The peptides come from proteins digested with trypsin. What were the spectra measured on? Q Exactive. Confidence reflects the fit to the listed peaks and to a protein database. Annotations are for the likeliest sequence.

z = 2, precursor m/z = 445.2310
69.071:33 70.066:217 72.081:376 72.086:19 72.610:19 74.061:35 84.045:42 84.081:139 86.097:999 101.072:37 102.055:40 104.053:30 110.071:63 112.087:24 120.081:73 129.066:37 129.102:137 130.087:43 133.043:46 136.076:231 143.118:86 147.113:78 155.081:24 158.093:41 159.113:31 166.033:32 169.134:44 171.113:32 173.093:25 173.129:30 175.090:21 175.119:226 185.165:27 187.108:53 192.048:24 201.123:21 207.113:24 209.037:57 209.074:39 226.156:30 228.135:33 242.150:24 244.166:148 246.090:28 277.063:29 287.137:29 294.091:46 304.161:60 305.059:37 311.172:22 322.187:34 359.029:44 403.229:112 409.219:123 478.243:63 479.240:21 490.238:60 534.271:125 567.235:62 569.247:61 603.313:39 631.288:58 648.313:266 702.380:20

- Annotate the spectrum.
  72.081 -> Imm-V; 84.045 -> Imm-E-H2O; 86.097 -> Imm-L/I; 101.072 -> a2; 102.055 -> Imm-E; 104.053 -> Imm-M; 112.087 -> Imm-R-NH3; 129.066 -> b2; 143.118 -> internal-GI-CO; 158.093 -> y1-NH3; 171.113 -> internal-GI; 175.119 -> y1; 228.135 -> internal-IN; 242.150 -> b3; 246.090 -> internal-NM; 287.137 -> y2-NH3; 304.161 -> y2; 403.229 -> y3; 534.271 -> y4; 631.288 -> y5-NH3; 648.313 -> y5

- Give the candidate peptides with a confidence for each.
  AGINMVER (prob. 0.99)

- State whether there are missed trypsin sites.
  Missed cleavages: none.

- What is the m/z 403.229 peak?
  At m/z 403.229 the ion is y3, which denotes the last 3 residues (VER), charge 1+.

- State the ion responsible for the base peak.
  The ion at m/z 86.097 is Imm-L/I, corresponding to the immonium ion of leucine or isoleucine.

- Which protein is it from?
  von Willebrand factor type D domain protein (M514_05347, A0A085NQ85), residues 769 to 776 (other genes whose proteins hold it: 1).